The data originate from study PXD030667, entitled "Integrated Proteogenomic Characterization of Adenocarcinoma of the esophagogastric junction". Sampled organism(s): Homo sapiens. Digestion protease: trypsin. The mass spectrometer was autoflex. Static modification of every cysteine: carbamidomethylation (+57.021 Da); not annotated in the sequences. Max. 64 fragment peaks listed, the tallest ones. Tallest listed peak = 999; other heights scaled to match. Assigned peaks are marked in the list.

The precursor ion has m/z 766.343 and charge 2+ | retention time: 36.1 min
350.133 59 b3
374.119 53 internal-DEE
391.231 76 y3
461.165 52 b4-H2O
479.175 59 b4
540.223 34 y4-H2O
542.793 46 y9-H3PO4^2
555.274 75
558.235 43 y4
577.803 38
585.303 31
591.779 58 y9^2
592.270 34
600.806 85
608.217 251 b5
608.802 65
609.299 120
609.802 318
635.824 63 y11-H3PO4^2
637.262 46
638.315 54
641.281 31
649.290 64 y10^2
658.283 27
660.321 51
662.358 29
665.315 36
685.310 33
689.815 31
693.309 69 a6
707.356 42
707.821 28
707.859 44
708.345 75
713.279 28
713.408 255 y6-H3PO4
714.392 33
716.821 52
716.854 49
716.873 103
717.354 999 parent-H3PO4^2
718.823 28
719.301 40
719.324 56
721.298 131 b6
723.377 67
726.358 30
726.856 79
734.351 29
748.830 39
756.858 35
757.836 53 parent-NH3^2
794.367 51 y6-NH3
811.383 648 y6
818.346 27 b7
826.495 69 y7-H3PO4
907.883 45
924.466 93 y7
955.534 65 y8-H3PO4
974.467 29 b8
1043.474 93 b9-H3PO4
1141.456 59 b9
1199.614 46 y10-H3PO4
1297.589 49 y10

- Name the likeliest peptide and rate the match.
  YADEEIPRS(ph)PFK
Confidence: confident, 99%
Runners-up: nothing close

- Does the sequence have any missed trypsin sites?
  The chain stayed uncut after R8, which makes 1.

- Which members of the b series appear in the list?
  b3, b4, b5, b6, b7, b8 and b9.

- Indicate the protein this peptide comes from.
  Filamin-B (FLNB, O75369), residues 1497 to 1508.